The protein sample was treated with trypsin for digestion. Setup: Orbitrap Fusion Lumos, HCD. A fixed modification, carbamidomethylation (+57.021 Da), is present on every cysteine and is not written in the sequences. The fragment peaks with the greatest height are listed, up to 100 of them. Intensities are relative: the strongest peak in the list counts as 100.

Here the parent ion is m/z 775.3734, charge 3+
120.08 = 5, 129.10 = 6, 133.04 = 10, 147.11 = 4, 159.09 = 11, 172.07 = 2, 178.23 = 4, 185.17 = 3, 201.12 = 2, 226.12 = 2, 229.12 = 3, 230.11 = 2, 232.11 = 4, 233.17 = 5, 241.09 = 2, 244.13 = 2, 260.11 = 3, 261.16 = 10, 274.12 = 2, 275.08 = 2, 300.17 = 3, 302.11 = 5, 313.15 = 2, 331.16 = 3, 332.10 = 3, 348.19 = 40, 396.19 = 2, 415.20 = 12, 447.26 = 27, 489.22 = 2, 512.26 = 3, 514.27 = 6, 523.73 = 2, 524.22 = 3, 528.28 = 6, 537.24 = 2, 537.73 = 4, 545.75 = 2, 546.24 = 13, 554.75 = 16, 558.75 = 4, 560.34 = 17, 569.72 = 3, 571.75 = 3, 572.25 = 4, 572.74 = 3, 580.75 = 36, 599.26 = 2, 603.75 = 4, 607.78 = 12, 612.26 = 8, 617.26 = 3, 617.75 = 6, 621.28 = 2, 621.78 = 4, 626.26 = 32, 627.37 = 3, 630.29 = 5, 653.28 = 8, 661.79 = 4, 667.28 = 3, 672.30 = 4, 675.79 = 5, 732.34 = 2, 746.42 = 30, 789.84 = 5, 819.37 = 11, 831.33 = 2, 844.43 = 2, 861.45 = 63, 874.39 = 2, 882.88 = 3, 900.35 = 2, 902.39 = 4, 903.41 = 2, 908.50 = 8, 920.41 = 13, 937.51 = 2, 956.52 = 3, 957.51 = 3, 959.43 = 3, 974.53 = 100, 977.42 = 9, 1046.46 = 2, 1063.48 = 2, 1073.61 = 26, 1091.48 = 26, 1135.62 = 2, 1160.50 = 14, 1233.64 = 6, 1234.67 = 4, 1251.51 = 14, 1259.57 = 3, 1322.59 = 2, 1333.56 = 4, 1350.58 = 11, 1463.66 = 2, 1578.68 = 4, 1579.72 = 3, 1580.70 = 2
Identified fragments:
147.11,y1 +K
348.19,y3 +SN
447.26,y4 +V
560.34,y5 +L
746.42,y6 +W
861.45,y7 +D
974.53,y8 +I
1073.61,y9 +V
1233.64,y10 +C
261.16,b2 +IF
512.26,b4 +NH
672.30,b5 +C
819.37,b6 +F
920.41,b7 +T
977.42,b8 +G
489.22,b8++
1091.48,b9 +N
546.24,b9++
1251.51,b10 +C
626.26,b10++
1350.58,b11 +V
675.79,b11++
1463.66,b12 +I
732.34,b12++
1578.68,b13 +D
789.84,b13++
882.88,b14++ +W
129.10,y1-H2O
244.13,y2-NH3
331.16,y3-NH3
844.43,y7-NH3
956.52,y8-H2O
957.51,y8-NH3
902.39,b7-H2O
959.43,b8-H2O
537.24,b9-H2O++
537.73,b9-NH3++
617.26,b10-H2O++
617.75,b10-NH3++
1333.56,b11-NH3
667.28,b11-NH3++
233.17,a2
1063.48,a9
1322.59,a11
172.07,internal-GN
201.12,internal-ID-CO
229.12,internal-ID
232.11,internal-CV-CO
260.11,internal-CV
274.12,internal-DW-CO
275.08,internal-NC
300.17,internal-WL
302.11,internal-DW
332.10,internal-GNC
415.20,internal-IDW
514.27,internal-VIDW
528.28,internal-IDWL
120.08,Imm-F
133.04,Imm-C(cam)
159.09,Imm-W
Peptide call: IFNHCFTGNCVIDWLVSNK (99%)
PTMs: only the fixed ones
Chemical formula: C104H154N28O29S2
Intensity explained: 76%
Bonds covered: 15 of 18
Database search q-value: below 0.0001
Observed mass: 2323.098 Da